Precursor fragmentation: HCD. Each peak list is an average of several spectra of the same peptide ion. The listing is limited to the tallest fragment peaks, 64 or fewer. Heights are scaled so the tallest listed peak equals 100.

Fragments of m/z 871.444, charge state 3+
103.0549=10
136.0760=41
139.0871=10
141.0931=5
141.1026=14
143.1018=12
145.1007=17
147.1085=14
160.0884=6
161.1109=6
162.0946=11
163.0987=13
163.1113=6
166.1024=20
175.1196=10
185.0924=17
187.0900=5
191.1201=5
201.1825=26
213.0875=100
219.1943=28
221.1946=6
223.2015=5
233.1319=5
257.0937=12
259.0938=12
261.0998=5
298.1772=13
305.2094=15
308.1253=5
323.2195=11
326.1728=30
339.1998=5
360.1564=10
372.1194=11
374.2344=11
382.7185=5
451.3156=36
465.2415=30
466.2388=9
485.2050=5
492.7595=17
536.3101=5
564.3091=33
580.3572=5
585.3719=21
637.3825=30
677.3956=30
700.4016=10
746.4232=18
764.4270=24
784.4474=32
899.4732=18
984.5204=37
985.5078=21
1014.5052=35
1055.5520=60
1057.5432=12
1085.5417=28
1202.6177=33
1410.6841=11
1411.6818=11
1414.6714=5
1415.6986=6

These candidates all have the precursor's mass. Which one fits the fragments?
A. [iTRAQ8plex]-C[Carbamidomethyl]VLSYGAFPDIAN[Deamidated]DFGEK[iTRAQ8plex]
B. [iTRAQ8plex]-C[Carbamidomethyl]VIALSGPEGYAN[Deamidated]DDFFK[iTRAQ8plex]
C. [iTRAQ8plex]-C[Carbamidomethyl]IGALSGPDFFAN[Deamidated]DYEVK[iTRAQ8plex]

A ([iTRAQ8plex]-C[Carbamidomethyl]VLSYGAFPDIAN[Deamidated]DFGEK[iTRAQ8plex]). Matched b and y ions per candidate: 16 for A, 4 for B and 2 for C.

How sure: high
Ion assignments: 136.0760 -> imm. Y, 185.0924 -> int(PD-CO), 213.0875 -> int(PD), 305.2094 -> cleaved tag, 308.1253 -> int(SYG), 326.1728 -> int(PDI), 360.1564 -> int(FPD), 451.3156 -> y1, 465.2415 -> b1, 466.2388 -> b1 M+1, 536.3101 -> a2, 564.3091 -> b2, 580.3572 -> y2, 637.3825 -> y3, 677.3956 -> b3, 746.4232 -> b4-H2O, 764.4270 -> b4, 784.4474 -> y4, 899.4732 -> y5, 984.5204 -> b6, 985.5078 -> b6 M+1, 1014.5052 -> y6, 1055.5520 -> b7, 1085.5417 -> y7, 1202.6177 -> b8, 1410.6841 -> y10, 1411.6818 -> y10 M+1, 1414.6714 -> b10